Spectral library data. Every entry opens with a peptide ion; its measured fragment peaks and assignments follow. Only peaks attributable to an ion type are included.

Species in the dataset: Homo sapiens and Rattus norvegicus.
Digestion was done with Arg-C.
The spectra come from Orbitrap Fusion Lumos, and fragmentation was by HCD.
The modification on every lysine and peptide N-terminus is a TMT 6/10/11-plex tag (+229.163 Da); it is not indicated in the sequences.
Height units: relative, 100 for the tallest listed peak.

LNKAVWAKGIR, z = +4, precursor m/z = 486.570
158.091	10	y(1)-NH3
159.091	23	imm W
175.118	51	y(1)
230.170	100	whole tag
315.261	13	a(1)
343.253	11	b(1)
345.230	8	y(3)
407.785	28	b(3) 2+
429.299	13	a(2)
443.299	36	b(4) 2+
457.295	12	b(2)
482.066	10	precursor-H2O 4+
482.310	11	precursor-NH3 4+
492.837	28	b(5) 2+
533.686	20	b(8) 3+
534.341	15	y(10) 3+
552.691	21	b(9) 3+
590.386	21	b(10) 3+
959.592	13	y(6)
Confidence: 0.99

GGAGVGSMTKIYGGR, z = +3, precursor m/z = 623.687
136.076	11	imm Y
158.094	12	y(1)-NH3
175.118	33	y(1)
230.169	100	whole tag
289.160	20	y(3)
344.217	17	b(2)
387.257	15	a(3)
435.202	20	y(4)-NH3
452.220	17	y(4)
472.271	46	b(4)
571.348	24	b(5)
628.369	38	b(6)
652.868	34	b(10) 2+
715.398	22	b(7)
Confidence: 0.99

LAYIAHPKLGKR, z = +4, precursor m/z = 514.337
110.071	100	imm H
136.075	18	imm Y
175.118	18	y(1)
181.108	6	AH-CO internal
209.103	8	AH internal
230.170	70	whole tag
315.259	15	a(1)
343.255	30	b(1)
386.271	25	y(6) 3+
414.292	64	b(2)
431.955	14	y(7) 3+
449.768	6	b(6) 2+
455.321	6	PK internal
455.634	6	y(8) 3+
493.333	5	y(9) 3+
509.836	7	precursor-H2O 4+
510.081	24	precursor-NH3 4+
510.336	26	precursor-NH3 4+ iso1
530.383	6	y(5) 2+
549.366	26	a(3)
570.387	37	y(6)-NH3 2+
571.370	22	y(11) 3+
577.359	100	b(3)
578.903	78	y(6) 2+
589.404	5	y(3)
647.442	16	y(7) 2+
662.449	8	a(4)
674.431	8	y(8)-NH3 2+
682.951	24	y(8) 2+
685.472	5	y(4)-NH3
690.443	54	b(4)
733.484	6	b(9) 2+
739.489	6	y(9) 2+
761.482	65	b(5)
856.561	7	y(11) 2+
898.538	10	b(6)
1156.802	10	y(6)
Confidence: 0.99